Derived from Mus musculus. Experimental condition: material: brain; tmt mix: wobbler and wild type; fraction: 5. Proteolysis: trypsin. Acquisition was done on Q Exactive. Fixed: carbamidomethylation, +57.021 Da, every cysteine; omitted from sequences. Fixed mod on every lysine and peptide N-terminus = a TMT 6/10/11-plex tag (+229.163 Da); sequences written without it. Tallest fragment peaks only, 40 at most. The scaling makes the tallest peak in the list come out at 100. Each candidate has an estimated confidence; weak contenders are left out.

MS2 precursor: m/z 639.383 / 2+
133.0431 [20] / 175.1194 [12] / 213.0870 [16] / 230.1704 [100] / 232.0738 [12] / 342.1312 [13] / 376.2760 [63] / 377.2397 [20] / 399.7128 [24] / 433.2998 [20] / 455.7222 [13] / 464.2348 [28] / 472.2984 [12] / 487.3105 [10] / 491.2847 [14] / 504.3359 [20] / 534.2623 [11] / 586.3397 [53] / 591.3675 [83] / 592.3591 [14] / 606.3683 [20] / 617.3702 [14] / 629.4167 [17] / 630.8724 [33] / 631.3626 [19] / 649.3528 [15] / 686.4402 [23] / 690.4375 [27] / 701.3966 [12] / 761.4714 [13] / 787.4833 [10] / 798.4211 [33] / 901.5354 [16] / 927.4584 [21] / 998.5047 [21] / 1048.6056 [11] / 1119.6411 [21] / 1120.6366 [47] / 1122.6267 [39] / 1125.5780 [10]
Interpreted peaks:
- y1+, 376.2760
- y2+, 433.2998
- y4+, 629.4167
- y5+, 686.4402
- y6+, 787.4833
- y7+, 901.5354
- b1+, 377.2397
- b2+, 491.2847
- b4+, 649.3528
- p-NH3++, 630.8724
- tag ion, 230.1704
Sequence: FNTGPVGK [99%]
Calculated mass: 1276.7545 Da; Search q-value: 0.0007; Source protein: Pre-mRNA-processing-splicing factor 8 (Prpf8, Q99PV0); Location: 616-623; Taxon: Mus musculus; Observed mass: 1276.751 Da; Order taken from the database: P5-V6